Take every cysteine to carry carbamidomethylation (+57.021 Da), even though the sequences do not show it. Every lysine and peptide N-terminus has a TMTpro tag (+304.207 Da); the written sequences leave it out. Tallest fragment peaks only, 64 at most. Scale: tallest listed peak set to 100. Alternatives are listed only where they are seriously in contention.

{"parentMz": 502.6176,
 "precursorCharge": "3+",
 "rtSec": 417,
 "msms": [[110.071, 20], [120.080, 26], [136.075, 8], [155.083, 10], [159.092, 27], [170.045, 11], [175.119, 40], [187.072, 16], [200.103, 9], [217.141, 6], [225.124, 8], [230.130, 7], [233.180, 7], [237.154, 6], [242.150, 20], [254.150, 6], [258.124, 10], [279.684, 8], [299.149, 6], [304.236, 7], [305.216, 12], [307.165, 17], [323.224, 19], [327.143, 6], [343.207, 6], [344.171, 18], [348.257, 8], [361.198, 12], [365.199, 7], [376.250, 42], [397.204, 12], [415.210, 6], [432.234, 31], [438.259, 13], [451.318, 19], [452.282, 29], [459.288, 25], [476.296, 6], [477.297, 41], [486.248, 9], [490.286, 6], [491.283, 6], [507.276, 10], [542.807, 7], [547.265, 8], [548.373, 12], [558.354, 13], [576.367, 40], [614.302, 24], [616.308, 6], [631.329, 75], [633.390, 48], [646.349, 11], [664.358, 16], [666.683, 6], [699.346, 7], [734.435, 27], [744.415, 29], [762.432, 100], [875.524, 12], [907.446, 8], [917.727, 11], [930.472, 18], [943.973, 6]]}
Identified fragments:
175.119 → y(1)
361.198 → y(2)
432.234 → y(3)
631.329 → y(5)
744.415 → y(6)
930.472 → y(8)
376.250 → b(1)
477.297 → b(2)
576.367 → b(3)
633.390 → b(4)
762.432 → b(5)
875.524 → b(6)
344.171 → y(2)-NH3
415.210 → y(3)-NH3
486.248 → y(4)-NH3
614.302 → y(5)-NH3
459.288 → b(2)-H2O
558.354 → b(3)-H2O
348.257 → a(1)
548.373 → a(3)
734.435 → a(5)
187.072 → int. GE
200.103 → int. QA
230.130 → int. AW-CO
242.150 → int. LQ
258.124 → int. AW
159.092 → immonium W
305.216 → cleaved tag
Candidate peptides:
1) ATVGELQAAWR (prob. 99%)
PTMs: only the fixed ones
Chemical formula: C61[13C]7H109N17[15N]2O19
Error: -0.9 ppm
Explained intensity: 66%
Bonds covered: 9 of 10
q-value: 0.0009
Protein's organism: Homo sapiens
Order taken from the database: Q7-A8

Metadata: Source organism: Homo sapiens. Sample details: run type: fraction series; material: spinal cord tissue; extract: high-pH reversed-phase peptide fraction; fraction: 86. Digestion was done with trypsin. Run on Orbitrap Astral, fragmented with HCD.